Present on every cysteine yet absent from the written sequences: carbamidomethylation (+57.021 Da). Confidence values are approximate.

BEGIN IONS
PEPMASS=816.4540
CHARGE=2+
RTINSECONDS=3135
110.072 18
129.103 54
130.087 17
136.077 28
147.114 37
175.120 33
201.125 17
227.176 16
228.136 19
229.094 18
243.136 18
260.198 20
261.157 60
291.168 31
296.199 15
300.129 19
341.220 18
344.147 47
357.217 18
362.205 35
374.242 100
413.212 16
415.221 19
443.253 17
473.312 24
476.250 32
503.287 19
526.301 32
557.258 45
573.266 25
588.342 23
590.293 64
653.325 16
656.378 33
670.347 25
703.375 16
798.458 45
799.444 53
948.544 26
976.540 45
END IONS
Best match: NRPVNAPGGLPGLQNK (90%)
Elemental formula: C70H118N24O21
Precursor error: +1.9 ppm
Explained intensity: 25%
Precursor neutral mass: 1630.893 Da
Order not fixed by the main ion series: N1-N5, A6-L10, P11-Q14
Peak identities:
  129.103 y1-H2O
  130.087 y1-NH3
  147.114 y1
  261.157 y2
  526.301 y11^2
  656.378 y6
  948.544 a10
  976.540 b10

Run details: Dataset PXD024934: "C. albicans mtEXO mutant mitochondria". The sample comes from Candida albicans. The proteins had been digested by trypsin. The spectra come from LTQ Orbitrap Elite, and fragmentation was by HCD.